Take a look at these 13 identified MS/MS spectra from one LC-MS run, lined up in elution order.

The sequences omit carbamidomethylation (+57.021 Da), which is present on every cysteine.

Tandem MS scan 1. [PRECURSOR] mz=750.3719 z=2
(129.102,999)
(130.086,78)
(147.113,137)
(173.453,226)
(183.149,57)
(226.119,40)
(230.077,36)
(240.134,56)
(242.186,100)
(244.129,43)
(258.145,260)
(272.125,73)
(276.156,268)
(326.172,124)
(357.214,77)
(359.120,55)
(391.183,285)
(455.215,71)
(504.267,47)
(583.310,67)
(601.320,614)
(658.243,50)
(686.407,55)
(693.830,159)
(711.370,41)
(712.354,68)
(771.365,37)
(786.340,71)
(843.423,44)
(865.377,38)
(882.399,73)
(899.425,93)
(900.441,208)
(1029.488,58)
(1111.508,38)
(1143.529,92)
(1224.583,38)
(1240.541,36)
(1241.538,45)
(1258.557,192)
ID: IKDNEGNQPIDEK, 99%
Ions assigned:
mz,ion
129.102,y1-H2O
130.086,y1-NH3
147.113,y1
226.119,int QP
230.077,int DN
242.186,b2
244.129,int KD
258.145,y2-H2O
276.156,y2
326.172,int PID
357.214,b3
359.120,int DNE
391.183,y3
455.215,int PIDE
504.267,y4
583.310,y5-H2O
601.320,y5
693.830,y12++
711.370,y6-H2O
712.354,y6-NH3
771.365,b7
843.423,y7
882.399,b8-NH3
899.425,b8
900.441,y8
1029.488,y9
1143.529,y10
1224.583,b11
1240.541,y11-H2O
1241.538,y11-NH3
1258.557,y11

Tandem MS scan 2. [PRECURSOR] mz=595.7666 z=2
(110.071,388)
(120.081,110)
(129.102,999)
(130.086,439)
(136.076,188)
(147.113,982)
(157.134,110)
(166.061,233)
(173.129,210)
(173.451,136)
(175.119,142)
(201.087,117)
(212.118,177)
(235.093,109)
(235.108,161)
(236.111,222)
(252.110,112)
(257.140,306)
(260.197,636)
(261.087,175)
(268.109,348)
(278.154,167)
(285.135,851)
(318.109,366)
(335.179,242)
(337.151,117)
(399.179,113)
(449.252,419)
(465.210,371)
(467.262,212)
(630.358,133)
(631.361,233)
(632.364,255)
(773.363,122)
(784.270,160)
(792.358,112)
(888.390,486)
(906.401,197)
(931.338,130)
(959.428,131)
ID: FHNGNDMDIK, 90%
Ions assigned:
mz,ion
110.071,H immonium
120.081,F immonium
129.102,y1-H2O
130.086,y1-NH3
147.113,y1
252.110,int HN
257.140,a2
260.197,y2
285.135,b2
399.179,b3
792.358,y7
888.390,y8-H2O
906.401,y8
931.338,b8

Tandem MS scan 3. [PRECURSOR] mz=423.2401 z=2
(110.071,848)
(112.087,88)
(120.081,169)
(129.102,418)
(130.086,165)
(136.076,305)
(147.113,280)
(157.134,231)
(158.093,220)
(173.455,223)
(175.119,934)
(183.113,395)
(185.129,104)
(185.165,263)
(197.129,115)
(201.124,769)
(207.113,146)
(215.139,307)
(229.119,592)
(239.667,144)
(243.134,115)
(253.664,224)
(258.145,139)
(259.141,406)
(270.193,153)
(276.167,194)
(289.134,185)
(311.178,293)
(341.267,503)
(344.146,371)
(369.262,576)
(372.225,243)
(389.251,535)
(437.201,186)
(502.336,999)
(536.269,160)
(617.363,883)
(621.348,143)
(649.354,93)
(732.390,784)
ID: LDDILTR, 99%
Ions assigned:
mz,ion
112.087,R-NH3 immonium
158.093,y1-NH3
175.119,y1
197.129,int LT-H2O
201.124,a2
215.139,int LT
229.119,b2
259.141,y2-NH3
276.167,y2
344.146,b3
372.225,y3-NH3
389.251,y3
502.336,y4
617.363,y5
732.390,y6
Probably mixed in: RLVHDLVMMR (3+, m/z 423.90): b2 270.193, b3 369.262, y3 437.201, y4 536.269, b5 621.348, y5 649.354

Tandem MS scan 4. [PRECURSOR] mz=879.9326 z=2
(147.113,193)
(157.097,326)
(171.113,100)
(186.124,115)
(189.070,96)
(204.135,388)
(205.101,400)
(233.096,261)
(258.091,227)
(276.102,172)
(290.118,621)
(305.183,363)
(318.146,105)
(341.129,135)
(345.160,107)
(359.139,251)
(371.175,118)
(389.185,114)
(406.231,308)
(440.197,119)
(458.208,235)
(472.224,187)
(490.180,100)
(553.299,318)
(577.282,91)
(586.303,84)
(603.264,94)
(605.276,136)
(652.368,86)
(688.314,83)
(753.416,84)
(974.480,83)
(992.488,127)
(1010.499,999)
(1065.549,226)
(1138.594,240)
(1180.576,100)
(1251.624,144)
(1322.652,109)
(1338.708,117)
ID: TMGMSLKPCTVFTTGK, 99%
Ions assigned:
mz,ion
147.113,y1
186.124,y2-H2O
189.070,int MG
204.135,y2
205.101,a2
233.096,b2
258.091,int PC
276.102,int GMS
290.118,b3
305.183,y3
341.129,int PCT-H2O
359.139,int PCT
389.185,int GMSL
406.231,y4
458.208,int PCTV
490.180,b5-H2O
553.299,y5
603.264,b6-H2O
605.276,int PCTVF
652.368,y6
753.416,y7
992.488,y9-H2O
1010.499,y9
1138.594,y10
1338.708,y12

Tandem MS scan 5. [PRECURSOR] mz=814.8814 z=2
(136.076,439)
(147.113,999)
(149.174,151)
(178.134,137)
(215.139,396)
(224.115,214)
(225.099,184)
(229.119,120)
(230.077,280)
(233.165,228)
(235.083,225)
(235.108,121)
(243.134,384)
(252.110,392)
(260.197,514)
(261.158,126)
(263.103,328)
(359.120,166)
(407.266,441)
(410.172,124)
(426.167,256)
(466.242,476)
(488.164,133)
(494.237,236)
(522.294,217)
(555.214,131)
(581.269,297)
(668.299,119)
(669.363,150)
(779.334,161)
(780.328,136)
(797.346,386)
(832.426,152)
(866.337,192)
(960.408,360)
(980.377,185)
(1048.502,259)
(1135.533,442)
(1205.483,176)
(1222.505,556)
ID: IENHSSEYFDFIK, 99%
Ions assigned:
mz,ion
136.076,Y immonium
147.113,y1
215.139,a2
224.115,int NH-CO
225.099,int HS
233.165,int FI-CO
235.108,int FD-CO
243.134,b2
252.110,int NH
260.197,y2
261.158,int FI
263.103,int FD
407.266,y3
410.172,int FDF
426.167,int YFD
466.242,a4
494.237,b4
522.294,y4
555.214,int EYFD
581.269,b5
668.299,b6
669.363,y5
779.334,b7-H2O
797.346,b7
832.426,y6
960.408,b8
1048.502,y8
1135.533,y9
1205.483,b10-NH3
1222.505,b10

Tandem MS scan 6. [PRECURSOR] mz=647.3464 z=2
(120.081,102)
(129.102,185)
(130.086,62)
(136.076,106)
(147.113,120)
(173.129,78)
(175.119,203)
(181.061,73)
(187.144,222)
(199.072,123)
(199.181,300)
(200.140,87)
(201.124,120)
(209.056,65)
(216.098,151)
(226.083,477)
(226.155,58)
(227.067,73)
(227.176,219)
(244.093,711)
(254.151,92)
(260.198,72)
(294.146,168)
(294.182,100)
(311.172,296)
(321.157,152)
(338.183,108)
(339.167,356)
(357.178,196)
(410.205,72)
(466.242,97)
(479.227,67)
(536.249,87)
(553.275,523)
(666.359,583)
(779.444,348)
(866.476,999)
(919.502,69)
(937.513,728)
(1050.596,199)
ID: ENLASLLSQYR, 99%
Ions assigned:
mz,ion
136.076,Y immonium
173.129,int SL-CO
175.119,y1
199.181,int LL-CO
201.124,int SL
216.098,a2
226.083,b2-H2O
227.067,b2-NH3
227.176,int LL
244.093,b2
321.157,y2-NH3
338.183,y2
339.167,b3-H2O
357.178,b3
410.205,b4-H2O
466.242,y3
536.249,y4-NH3
553.275,y4
666.359,y5
779.444,y6
866.476,y7
919.502,y8-H2O
937.513,y8
1050.596,y9

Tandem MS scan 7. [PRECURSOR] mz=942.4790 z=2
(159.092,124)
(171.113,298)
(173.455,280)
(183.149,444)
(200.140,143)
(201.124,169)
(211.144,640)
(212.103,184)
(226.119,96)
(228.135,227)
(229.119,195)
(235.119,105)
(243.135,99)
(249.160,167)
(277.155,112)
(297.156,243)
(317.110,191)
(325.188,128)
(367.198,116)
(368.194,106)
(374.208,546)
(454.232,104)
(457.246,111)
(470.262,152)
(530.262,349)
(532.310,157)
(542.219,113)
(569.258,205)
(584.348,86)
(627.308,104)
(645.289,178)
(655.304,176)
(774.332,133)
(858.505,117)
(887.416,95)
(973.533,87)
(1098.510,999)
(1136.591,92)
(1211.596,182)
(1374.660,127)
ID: AVEPLYLPNIEDYGYK, 99%
Ions assigned:
mz,ion
171.113,b2
325.188,int LPN
367.198,y3
374.208,int PLY
454.232,int PNIE
530.262,y4
569.258,int PNIED
584.348,int PLYLP
645.289,y5
774.332,y6
887.416,y7
1098.510,y9
1211.596,y10
1374.660,y11

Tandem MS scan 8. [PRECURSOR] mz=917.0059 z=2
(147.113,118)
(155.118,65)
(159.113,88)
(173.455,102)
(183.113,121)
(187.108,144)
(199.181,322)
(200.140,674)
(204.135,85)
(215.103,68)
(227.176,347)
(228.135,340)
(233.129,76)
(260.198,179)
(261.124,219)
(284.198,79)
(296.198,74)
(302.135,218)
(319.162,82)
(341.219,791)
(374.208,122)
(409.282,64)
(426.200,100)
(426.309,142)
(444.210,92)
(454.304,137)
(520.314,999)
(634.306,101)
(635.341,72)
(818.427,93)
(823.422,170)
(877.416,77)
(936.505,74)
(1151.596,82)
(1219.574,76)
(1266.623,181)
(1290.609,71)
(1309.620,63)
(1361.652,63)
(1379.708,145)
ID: ILNIIDNTLSTDPYIK, 99%
Ions assigned:
mz,ion
147.113,y1
199.181,a2
200.140,int LN-CO
227.176,b2
228.135,int LN
233.129,int PY-CO
260.198,y2
261.124,int PY
341.219,b3
374.208,int PYI
426.309,a4
444.210,int IDNT
454.304,b4
520.314,y4
635.341,y5
823.422,y7
936.505,y8
1151.596,y10
1266.623,y11
1379.708,y12
Probably mixed in: SVDVAAATLEEDDQELK (2+, m/z 916.94): b2 187.108, b3 302.135, y10 1219.574, y11 1290.609, y12 1361.652

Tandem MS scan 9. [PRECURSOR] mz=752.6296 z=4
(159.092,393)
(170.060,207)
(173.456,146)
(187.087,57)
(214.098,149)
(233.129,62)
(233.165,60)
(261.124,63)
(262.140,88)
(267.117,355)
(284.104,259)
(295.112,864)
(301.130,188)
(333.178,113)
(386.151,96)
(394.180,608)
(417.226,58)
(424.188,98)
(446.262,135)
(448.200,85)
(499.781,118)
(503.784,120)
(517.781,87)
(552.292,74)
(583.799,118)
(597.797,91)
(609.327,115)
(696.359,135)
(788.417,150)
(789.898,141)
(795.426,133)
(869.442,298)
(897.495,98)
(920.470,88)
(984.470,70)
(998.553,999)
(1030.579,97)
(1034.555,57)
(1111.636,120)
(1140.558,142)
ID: WNFLPYRPGLVGGHCIGVDPYYLADK, 90%
Ions assigned:
mz,ion
159.092,W immonium
262.140,y2
284.104,b2-NH3
301.130,b2
333.178,y3
417.226,int PYR
424.188,int PYY
446.262,y4
448.200,b3
609.327,y5
869.442,y7
984.470,y8
1140.558,y10
Probably mixed in: MYVIPLGGLEEVGK (2+, m/z 752.91): b2 295.112, b3 394.180, y8 788.417, y10 998.553, y11 1111.636

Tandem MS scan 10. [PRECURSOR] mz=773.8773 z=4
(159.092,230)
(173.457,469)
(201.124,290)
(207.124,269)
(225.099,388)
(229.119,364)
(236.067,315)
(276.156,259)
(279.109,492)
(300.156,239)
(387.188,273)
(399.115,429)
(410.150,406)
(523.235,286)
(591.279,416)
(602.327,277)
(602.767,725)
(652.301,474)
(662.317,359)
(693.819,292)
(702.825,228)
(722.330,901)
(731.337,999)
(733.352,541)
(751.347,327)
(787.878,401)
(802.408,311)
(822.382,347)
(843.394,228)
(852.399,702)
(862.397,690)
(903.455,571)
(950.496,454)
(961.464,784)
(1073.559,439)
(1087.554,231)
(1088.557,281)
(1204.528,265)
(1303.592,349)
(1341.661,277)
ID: SHTSLRDDYEVTGLELDSLVEAAWEEK, 99%
Ions assigned:
mz,ion
159.092,W immonium
201.124,int SL
225.099,b2
229.119,int EV
276.156,y2
300.156,int GLE
387.188,y3-H2O
591.279,y4
602.767,b10++
652.301,b11++
662.317,y5
693.819,b12-H2O++
702.825,b12++
722.330,b13-H2O++
731.337,b13++
733.352,y6
787.878,b14++
843.394,b15-H2O++
852.399,b15++
862.397,y7
961.464,y8
1204.528,b10
1303.592,b11

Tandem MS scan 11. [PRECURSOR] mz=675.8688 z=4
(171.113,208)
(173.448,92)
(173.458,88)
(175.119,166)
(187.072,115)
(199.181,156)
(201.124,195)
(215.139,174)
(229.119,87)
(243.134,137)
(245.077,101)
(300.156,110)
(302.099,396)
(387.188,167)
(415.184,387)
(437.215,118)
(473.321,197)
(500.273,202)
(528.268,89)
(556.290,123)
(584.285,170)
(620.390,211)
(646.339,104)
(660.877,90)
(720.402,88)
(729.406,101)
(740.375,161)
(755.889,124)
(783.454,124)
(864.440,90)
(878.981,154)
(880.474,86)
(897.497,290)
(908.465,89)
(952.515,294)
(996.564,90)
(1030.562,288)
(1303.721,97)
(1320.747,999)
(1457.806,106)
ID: IGEDIIGVFGELHPNLVNYFGIKR, 99%
Ions assigned:
mz,ion
171.113,b2
175.119,y1
187.072,int GE
201.124,int DI-CO
215.139,int EL-CO
229.119,int DI
243.134,int EL
245.077,int ED
300.156,b3
302.099,int GED
387.188,a4
415.184,b4
437.215,int GELH
473.321,y4
500.273,a5
528.268,b5
620.390,y5
660.877,y11++
729.406,y12++
783.454,y6
878.981,y15++
880.474,y7-NH3
897.497,y7
952.515,y16++
996.564,y8
1030.562,y18++
1303.721,y11-NH3
1320.747,y11
1457.806,y12

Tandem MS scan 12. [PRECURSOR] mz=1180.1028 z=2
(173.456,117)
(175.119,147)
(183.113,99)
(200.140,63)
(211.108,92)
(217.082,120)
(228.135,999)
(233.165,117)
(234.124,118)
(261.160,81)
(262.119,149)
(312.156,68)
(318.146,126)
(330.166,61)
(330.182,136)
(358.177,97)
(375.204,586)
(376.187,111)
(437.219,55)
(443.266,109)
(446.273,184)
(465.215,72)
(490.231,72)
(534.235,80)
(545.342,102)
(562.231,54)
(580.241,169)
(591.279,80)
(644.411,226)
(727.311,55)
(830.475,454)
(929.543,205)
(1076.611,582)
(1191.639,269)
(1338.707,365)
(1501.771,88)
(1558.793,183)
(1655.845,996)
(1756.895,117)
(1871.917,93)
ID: LNFLDTPGYFDFVGEVVSALR, 99%
Ions assigned:
mz,ion
175.119,y1
200.140,a2
211.108,b2-NH3
217.082,int DT
228.135,b2
233.165,int FL-CO
234.124,int NF-CO
261.160,int FL
262.119,int NF
312.156,int LDT-H2O
318.146,int PGY
330.166,int LDT
358.177,b3-NH3
375.204,b3
376.187,int FLD
446.273,y4
465.215,int PGYF
490.231,int NFLD
545.342,y5
580.241,int PGYFD
644.411,y6
727.311,int PGYFDF
830.475,y8
929.543,y9
1076.611,y10
1191.639,y11
1338.707,y12
1501.771,y13
1558.793,y14
1655.845,y15
1756.895,y16
1871.917,y17

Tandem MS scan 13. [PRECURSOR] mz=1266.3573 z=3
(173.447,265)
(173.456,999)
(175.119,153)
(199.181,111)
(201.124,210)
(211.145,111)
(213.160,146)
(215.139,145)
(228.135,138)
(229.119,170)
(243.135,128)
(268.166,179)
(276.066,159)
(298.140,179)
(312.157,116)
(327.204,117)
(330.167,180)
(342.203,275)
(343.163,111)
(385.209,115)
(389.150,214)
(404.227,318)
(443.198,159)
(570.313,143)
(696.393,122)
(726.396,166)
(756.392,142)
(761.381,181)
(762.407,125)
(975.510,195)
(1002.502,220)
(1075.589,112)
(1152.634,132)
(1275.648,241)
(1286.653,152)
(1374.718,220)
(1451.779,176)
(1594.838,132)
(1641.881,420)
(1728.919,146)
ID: IDIVEWKPVIEEFVSAVLSPAVVSNVTILEDGTAR isolated at M+1, 90%
Ions assigned:
mz,ion
175.119,y1
201.124,a2
213.160,int IV
215.139,int TI
229.119,b2
243.135,int IE
268.166,int PAV
342.203,b3
404.227,y4
570.313,b5
726.396,b12++
756.392,b6
761.381,y7
975.510,y9
1275.648,y12
1374.718,y13
1451.779,b12
1641.881,y16
1728.919,y17

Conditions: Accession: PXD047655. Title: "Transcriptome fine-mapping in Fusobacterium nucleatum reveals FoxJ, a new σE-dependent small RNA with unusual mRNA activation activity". Biological source: Fusobacterium nucleatum subsp. nucleatum ATCC 23726. Experimental condition: strain: ATCC 23726; material: cells; genome: NZ_CP028109.1. The proteins were cleaved with trypsin. Note that the data were acquired on Orbitrap Fusion with HCD fragmentation.